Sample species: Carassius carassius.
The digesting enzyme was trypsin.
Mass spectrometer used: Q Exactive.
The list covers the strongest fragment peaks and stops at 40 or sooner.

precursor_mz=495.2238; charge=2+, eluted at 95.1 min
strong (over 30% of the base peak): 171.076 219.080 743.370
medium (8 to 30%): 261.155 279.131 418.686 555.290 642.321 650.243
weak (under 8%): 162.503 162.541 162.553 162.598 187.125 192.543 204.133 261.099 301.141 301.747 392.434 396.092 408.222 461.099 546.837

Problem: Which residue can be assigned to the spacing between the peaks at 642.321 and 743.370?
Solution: The interval measures 101.049 and matches threonine (T), residue mass 101.048.

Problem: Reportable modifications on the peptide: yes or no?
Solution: No, none to report.

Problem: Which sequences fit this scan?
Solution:
1) DMTSFFGGK	0.99

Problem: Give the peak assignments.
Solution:
204.133	y2
219.080	a2
261.155	y3
408.222	y4
555.290	y5
642.321	y6
743.370	y7

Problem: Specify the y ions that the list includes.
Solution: y2, y3, y4, y5, y6 and y7.

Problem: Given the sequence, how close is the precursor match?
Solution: That is an error of +0.6 ppm, since the calculated m/z is 495.2235.